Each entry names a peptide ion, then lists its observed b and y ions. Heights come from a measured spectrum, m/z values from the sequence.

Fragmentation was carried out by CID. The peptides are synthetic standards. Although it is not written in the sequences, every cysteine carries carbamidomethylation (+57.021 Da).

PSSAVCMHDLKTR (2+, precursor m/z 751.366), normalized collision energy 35
272.124	3	b3
276.167	8	y2
343.161	14	b4
385.219	2	y6 2+
404.262	14	y3
442.230	12	b5
493.197	1	b9 2+
517.346	66	y4
530.755	6	y8 2+
580.289	15	y9 2+
602.260	6	b6
613.786	2	b11 2+
615.808	23	y10 2+
632.373	42	y5
659.324	65	y11 2+
664.310	3	b12 2+
702.840	48	y12 2+
733.301	26	b7
769.432	53	y6
870.360	22	b8
900.472	39	y7
985.387	48	b9
1060.503	100	y8
1098.471	15	b10
1159.571	25	y9
1226.566	11	b11
1230.608	6	y10
1317.640	5	y11
1327.613	3	b12
1404.672	2	y12

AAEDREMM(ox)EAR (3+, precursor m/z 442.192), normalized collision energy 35
143.081	5	b2
175.119	1	y1
188.103	1	y3 2+
246.156	2	y2
261.621	1	y4 2+
272.124	1	b3
272.130	1	b5 2+
327.141	1	y5 2+
336.651	1	b6 2+
375.199	3	y3
387.151	1	b4
402.171	1	b7 2+
469.713	2	y7 2+
475.689	2	b8 2+
522.234	4	y4
527.226	12	y8 2+
540.210	1	b9 2+
543.252	1	b5
591.748	100	y9 2+
627.266	13	y10 2+
653.275	1	y5
672.295	1	b6
782.317	1	y6
803.335	1	b7
938.418	1	y7
950.371	1	b8

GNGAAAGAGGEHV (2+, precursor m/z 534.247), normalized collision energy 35
172.072	2	b2
229.093	3	b3
255.145	13	y2
300.130	9	b4
349.167	1	y8 2+
371.167	6	b5
384.188	3	y3
384.685	3	y9 2+
420.204	1	y10 2+
441.209	15	y4
442.204	14	b6
448.715	10	y11 2+
475.707	16	b12 2+
498.231	47	y5
499.226	12	b7
505.736	1	y12 2+
569.268	16	y6
570.263	12	b8
626.289	100	y7
627.284	32	b9
684.306	1	b10
697.326	63	y8
768.363	48	y9
813.349	2	b11
839.401	5	y10
896.422	8	y11

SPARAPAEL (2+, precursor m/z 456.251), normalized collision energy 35
132.102	2	y1
185.092	2	b2
206.619	1	b4 2+
242.137	1	b5 2+
256.129	1	b3
261.145	2	y2
290.664	1	b6 2+
326.182	4	b7 2+
332.182	1	y3
364.208	1	y7 2+
390.704	100	b8 2+
412.230	13	b4
412.735	13	y8 2+
429.234	10	y4
483.267	11	b5
500.271	5	y5
580.320	2	b6
651.357	17	b7
656.373	2	y6
727.410	6	y7
780.400	25	b8
824.462	1	y8

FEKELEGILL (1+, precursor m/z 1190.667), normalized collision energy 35
358.270	1	y3
405.213	1	b3
415.292	1	y4
534.256	5	b4
544.334	1	y5
647.340	11	b5
657.418	2	y6
776.383	23	b6
786.461	1	y7
833.404	7	b7
914.556	7	y8
946.488	100	b8
1043.598	1	y9
1059.572	92	b9